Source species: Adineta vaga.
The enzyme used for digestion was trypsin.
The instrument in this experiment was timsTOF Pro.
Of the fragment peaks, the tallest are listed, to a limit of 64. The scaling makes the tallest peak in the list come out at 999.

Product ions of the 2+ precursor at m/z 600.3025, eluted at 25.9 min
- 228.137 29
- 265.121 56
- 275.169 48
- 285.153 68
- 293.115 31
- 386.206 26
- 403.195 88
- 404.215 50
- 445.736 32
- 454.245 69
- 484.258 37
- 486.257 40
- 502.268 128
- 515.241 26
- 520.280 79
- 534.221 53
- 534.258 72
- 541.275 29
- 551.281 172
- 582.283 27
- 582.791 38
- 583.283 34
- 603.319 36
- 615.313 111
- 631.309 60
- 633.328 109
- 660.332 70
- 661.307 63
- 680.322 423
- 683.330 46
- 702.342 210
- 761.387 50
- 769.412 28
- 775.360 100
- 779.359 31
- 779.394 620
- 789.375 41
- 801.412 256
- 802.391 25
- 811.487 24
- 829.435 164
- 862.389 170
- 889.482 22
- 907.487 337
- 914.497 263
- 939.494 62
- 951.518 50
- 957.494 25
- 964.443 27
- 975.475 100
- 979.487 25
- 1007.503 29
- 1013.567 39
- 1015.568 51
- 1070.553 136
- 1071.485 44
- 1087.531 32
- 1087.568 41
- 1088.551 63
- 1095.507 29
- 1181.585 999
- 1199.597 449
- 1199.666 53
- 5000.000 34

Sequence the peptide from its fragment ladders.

Precursor m/z = 600.3025, charge = 2+, neutral mass = 1198.590 Da.

y ions in order from the C-terminus, measured from water plus a proton (19.018):
y? 275.169: +256.151 = perhaps K + Q (order unknown)
y? 404.215: +129.046 = E
y? 551.281: +147.066 = F
y? 680.322: +129.041 = E
y? 779.394: +99.072 = V
y? 907.487: +128.093 = K
y? 1070.553: +163.066 = Y
Last y ion to MH+: 129.04 = E

From a start of one proton (1.007), the b ions read from the N-terminal end:
b2 293.115: +292.108 = perhaps E + Y (order unknown)
b4 520.280: +227.165 = perhaps K + V (order unknown)

The steps fix EYKVEFE[256.151 Da], where a mass stands for residues that they leave open.

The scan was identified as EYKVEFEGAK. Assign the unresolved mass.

GAK accounts for the 256.151 gap (calc. 256.154).
Total: 1198.587 Da calculated, 1198.590 Da from the precursor.

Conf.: 0.99
Peak identities: 265.121 is a2 | 275.169 is y3 | 293.115 is b2 | 386.206 is y4-H2O | 403.195 is b3-H2O | 404.215 is y4 | 445.736 is y8-NH3++ | 454.245 is y8++ | 502.268 is b4-H2O | 520.280 is b4 | 534.258 is y5-NH3 | 551.281 is y5 | 631.309 is b5-H2O | 680.322 is y6 | 761.387 is y7-H2O | 779.359 is b6-NH3 | 779.394 is y7 | 889.482 is y8-H2O | 907.487 is y8 | 964.443 is b8-H2O | 1070.553 is y9 | 1199.597 is prec